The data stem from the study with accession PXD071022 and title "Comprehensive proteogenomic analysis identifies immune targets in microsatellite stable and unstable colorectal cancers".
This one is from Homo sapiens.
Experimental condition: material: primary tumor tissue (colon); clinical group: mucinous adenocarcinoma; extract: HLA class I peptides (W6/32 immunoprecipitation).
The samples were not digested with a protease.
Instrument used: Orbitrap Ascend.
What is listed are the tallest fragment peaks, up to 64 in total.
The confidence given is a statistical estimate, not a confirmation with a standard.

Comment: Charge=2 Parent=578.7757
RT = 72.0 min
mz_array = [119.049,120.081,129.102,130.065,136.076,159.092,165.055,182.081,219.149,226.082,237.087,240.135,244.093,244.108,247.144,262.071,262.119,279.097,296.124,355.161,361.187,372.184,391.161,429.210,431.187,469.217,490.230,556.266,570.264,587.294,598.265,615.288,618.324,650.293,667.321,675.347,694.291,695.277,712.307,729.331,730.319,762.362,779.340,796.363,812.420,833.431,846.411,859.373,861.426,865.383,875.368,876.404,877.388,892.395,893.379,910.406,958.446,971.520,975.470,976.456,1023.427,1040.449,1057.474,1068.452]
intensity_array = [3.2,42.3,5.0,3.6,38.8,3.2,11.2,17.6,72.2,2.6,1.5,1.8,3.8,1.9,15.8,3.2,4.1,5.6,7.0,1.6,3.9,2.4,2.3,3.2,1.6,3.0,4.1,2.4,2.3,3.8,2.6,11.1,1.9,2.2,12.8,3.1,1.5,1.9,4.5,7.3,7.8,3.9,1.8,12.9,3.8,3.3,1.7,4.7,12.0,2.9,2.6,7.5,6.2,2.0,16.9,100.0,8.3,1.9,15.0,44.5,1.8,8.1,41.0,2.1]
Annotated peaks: 182.081 is y1 +Y; 296.124 is y2 +N; 667.321 is y5 +KGW; 796.363 is y6 +E; 910.406 is y7 +N; 1057.474 is y8 +F; 247.144 is b2 +VF; 361.187 is b3 +N; 490.230 is b4 +E; 618.324 is b5 +K; 675.347 is b6 +G; 861.426 is b7 +W; 975.470 is b8 +N; 279.097 is y2-NH3; 650.293 is y5-NH3; 779.340 is y6-NH3; 892.395 is y7-H2O; 893.379 is y7-NH3; 1040.449 is y8-NH3; 958.446 is b8-NH3; 219.149 is a2; 833.431 is a7; 570.264 is precursor-NH3++; 226.082 is int(NE-H2O); 244.093 is int(NE); 244.108 is int(GW); 262.119 is int(FN); 391.161 is int(FNE); 429.210 is int(NEKG); 120.081 is imm. F; 136.076 is imm. Y; 159.092 is imm. W
Sequence: VFNEKGWNY (prob. 0.99)
Explained intensity: 74% | Protein's organism: Homo sapiens | Order not shown by the fragments: none